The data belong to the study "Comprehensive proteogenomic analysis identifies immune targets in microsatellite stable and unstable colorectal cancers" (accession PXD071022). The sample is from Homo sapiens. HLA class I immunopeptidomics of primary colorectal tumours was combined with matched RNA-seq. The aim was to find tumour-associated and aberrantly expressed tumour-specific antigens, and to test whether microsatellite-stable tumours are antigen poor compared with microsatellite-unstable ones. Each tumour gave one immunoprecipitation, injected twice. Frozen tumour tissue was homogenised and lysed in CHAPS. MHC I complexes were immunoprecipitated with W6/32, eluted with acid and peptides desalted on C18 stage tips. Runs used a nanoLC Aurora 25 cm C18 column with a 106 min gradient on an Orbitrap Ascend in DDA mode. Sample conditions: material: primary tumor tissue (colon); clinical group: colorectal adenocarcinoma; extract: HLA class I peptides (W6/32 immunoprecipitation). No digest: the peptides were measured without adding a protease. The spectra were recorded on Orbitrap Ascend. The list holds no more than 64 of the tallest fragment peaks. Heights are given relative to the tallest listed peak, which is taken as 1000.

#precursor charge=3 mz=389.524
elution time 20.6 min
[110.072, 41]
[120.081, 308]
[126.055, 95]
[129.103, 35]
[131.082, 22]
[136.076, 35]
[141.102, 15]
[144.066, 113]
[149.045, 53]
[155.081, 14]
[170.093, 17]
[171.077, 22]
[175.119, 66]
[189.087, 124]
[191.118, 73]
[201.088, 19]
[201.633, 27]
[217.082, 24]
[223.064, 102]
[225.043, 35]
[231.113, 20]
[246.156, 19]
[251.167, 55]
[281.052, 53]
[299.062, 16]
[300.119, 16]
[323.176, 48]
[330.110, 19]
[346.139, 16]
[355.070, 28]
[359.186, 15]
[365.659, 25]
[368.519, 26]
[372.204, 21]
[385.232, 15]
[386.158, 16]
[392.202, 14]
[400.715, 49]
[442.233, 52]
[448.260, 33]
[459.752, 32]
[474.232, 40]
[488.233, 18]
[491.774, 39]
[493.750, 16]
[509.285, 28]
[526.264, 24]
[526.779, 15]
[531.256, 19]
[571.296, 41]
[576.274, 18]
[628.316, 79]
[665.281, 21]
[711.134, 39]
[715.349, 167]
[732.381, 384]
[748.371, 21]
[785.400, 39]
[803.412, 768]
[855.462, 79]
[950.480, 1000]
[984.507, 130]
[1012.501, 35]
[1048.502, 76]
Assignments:
175.119  y(1)+
246.156  y(2)+
201.633  y(3)++
323.176  y(6)++
732.381  y(7)+
803.412  y(8)+
950.480  y(9)+
526.264  y(10)++
217.082  b(2)+
385.232  y(3)-NH3+
571.296  y(5)-NH3+
628.316  y(6)-NH3+
715.349  y(7)-NH3+
785.400  y(8)-H2O+
346.139  b(3)-H2O+
189.087  a(2)+
120.081  Imm-F
Peptide call: DTFASGGERAR (confidence 99%)
Modified residues: none
Formula: C47H75N17O18
Calculated mass: 1165.5476 Da
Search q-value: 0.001
Protein: TGF-beta-activated kinase 1 and MAP3K7-binding protein 1 (TAB1, Q15750)
Species: Homo sapiens
Neutral mass: 1165.550 Da